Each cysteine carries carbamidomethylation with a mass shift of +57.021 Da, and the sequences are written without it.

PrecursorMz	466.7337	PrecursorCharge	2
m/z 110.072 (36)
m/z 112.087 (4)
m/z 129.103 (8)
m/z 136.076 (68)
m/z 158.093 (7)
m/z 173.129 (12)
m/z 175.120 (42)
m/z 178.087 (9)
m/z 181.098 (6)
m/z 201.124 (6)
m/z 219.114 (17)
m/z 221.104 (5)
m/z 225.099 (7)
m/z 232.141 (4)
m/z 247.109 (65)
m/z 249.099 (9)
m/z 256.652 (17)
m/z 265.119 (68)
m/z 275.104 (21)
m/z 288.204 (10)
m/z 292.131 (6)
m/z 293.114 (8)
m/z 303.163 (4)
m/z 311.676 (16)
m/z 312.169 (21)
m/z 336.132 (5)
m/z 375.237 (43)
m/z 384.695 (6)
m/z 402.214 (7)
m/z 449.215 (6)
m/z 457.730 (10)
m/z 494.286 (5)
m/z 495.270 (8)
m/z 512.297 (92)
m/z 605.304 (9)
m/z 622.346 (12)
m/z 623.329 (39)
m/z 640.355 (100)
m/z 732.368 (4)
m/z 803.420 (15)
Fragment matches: 175.120 = y1; 288.204 = y2; 375.237 = y3; 512.297 = y4; 256.652 = y4++; 640.355 = y5; 803.420 = y6; 402.214 = y6++; 293.114 = b2; 158.093 = y1-NH3; 494.286 = y4-H2O; 495.270 = y4-NH3; 622.346 = y5-H2O; 623.329 = y5-NH3; 311.676 = y5-H2O++; 312.169 = y5-NH3++; 275.104 = b2-H2O; 265.119 = a2; 457.730 = precursor-H2O++; 173.129 = internal SL-CO; 201.124 = internal SL; 225.099 = internal HS; 292.131 = internal YQ; 110.072 = imm H; 112.087 = imm R-NH3; 136.076 = imm Y
Best candidate: (+42.01)-SYQHSLR
How sure: 90%
Mods: acetylation on the N-terminus
Formula: C40H61N13O13
Error: +1.8 ppm
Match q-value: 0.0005

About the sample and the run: The sample was sourced from Homo sapiens. Conditions of this sample: material: integrin adhesion complexes from keratinocytes; time: 72 h culture; extract: DTBP-crosslinked integrin adhesion complex isolation, in-gel trypsin digestion. The proteins had been digested by trypsin. Data acquired on Q Exactive HF.